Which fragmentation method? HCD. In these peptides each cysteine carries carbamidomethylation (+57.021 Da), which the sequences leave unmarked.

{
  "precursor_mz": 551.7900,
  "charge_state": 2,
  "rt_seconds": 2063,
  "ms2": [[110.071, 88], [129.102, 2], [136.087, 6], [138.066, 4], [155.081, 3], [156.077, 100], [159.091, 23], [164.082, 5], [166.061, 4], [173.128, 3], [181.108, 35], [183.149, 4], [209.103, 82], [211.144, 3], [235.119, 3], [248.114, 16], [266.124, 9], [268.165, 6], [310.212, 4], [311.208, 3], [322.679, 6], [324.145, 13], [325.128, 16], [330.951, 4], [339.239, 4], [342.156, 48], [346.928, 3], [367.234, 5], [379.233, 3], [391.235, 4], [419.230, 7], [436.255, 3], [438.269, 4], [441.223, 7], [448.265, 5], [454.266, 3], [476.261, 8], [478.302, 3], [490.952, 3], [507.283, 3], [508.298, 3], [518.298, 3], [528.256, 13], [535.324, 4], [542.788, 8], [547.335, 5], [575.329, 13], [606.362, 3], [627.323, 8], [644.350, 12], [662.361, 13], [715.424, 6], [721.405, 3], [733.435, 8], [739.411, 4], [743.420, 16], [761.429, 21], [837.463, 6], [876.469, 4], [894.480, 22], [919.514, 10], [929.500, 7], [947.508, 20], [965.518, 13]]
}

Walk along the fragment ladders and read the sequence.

Charge 2+ and m/z 551.7900 put the neutral mass of the precursor at 1101.565 Da.

y series from the C-terminal end, starting value H2O + H+ (19.018):
y1 156.077: +137.059 = H
y2 342.156: +186.079 = W
y3 441.223: +99.067 = V
y4 528.256: +87.033 = S
y5 627.323: +99.067 = V
y7 837.463: +210.140 = a gap that fits L/I + P (order open)
y8 894.480: +57.017 = G
y9 965.518: +71.038 = A
Final y -> MH+: 137.05 = H

Here is the b series, read from the N-terminus and starting from a proton (1.007):
b2 209.103: +208.096 = a gap that fits A + H (order open)
b3 266.124: +57.021 = G
b5 476.261: +210.137 = a gap that fits L/I + P (order open)
b6 575.329: +99.068 = V
b7 662.361: +87.032 = S
b8 761.429: +99.068 = V
b9 947.508: +186.079 = W
Remainder from the last b ion to MH+ minus water: 137.05 = H

These steps get as far as HAG[210.137]VSVWH, leaving the gaps open.

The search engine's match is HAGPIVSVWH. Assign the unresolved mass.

- PI: calculated 210.137, observed 210.137
Peptide mass: 1101.572 Da (calculated).

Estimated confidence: probable, 90%
Fragment annotation: 110.071 -> imm(H); 138.066 -> y1-H2O; 155.081 -> internal GP; 156.077 -> y1; 159.091 -> imm(W); 181.108 -> a2; 183.149 -> internal PI-CO; 209.103 -> b2; 211.144 -> internal PI; 248.114 -> b3-H2O; 266.124 -> b3; 268.165 -> internal GPI; 310.212 -> internal PIV; 322.679 -> b7-H2O 2+; 324.145 -> y2-H2O; 342.156 -> y2; 367.234 -> internal GPIV; 419.230 -> y7 2+; 441.223 -> y3; 448.265 -> a5; 476.261 -> b5; 528.256 -> y4; 542.788 -> precursor-H2O 2+; 547.335 -> a6; 575.329 -> b6; 627.323 -> y5; 644.350 -> b7-H2O; 662.361 -> b7; 733.435 -> a8; 743.420 -> b8-H2O; 761.429 -> b8; 837.463 -> y7; 876.469 -> y8-H2O; 894.480 -> y8; 919.514 -> a9; 929.500 -> b9-H2O; 947.508 -> b9; 965.518 -> y9